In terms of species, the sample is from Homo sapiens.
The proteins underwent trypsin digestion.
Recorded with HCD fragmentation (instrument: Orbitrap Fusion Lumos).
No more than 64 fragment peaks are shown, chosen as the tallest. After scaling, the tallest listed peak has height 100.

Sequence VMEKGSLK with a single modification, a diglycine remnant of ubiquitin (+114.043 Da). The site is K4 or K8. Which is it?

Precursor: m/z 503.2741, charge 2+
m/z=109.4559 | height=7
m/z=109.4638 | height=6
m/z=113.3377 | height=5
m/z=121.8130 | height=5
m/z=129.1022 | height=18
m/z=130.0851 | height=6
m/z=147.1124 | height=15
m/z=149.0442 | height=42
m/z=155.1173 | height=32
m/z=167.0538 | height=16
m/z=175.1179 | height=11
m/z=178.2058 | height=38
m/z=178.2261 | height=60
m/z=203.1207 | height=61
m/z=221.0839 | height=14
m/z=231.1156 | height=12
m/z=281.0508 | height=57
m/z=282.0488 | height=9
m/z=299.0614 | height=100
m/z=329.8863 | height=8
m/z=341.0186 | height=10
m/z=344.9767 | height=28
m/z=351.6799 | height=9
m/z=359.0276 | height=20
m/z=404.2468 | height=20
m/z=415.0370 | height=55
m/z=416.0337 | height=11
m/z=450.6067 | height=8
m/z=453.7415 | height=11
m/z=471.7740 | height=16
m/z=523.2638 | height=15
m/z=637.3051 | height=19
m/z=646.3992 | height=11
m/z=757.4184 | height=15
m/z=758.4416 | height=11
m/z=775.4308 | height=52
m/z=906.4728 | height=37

Agreement with y1 at 147.1124 and y4 at 404.2468 is found for K4 but not for K8. The modified residue is K4: VMEK(gg)GSLK.

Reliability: very high, 99%
Explained peaks: y1-H2O = 129.1022, y1-NH3 = 130.0851, y1 = 147.1124, a2 = 203.1207, b2 = 231.1156, y4 = 404.2468, y7++ = 453.7415, y5 = 646.3992, y6-H2O = 757.4184, y6 = 775.4308, y7 = 906.4728